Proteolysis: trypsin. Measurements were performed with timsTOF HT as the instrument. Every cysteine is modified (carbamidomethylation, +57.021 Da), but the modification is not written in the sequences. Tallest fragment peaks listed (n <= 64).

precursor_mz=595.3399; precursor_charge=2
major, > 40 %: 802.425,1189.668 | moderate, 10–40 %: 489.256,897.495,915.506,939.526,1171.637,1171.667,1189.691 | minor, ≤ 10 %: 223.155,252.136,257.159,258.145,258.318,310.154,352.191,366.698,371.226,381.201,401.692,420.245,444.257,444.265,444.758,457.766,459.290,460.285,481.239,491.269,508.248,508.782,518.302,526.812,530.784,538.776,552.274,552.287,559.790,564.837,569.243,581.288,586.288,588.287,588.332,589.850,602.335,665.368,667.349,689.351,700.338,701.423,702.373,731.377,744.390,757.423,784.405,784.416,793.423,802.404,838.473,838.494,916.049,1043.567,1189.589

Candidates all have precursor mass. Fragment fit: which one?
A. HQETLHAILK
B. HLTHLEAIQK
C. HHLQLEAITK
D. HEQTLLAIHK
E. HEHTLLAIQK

It is B, HLTHLEAIQK.

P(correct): 99%
Peak labels:
- 1189.668: prec
- 802.425: b7
- 939.526: y8
- 915.506: b8
- 489.256: b4
- 897.495: b8-18
- 838.473: y7
- 731.377: b6
- 701.423: y6
- 526.812: y9(2+)
- 352.191: b3
- 459.290: y4
- 784.405: b7-18
- 518.302: y9-17(2+)
- 588.332: y5
- 481.239: int THLE
- 258.145: y2-17
- 257.159: y2-18
- 371.226: y3-17
- 1043.567: b9
- 223.155: a2
- 602.335: b5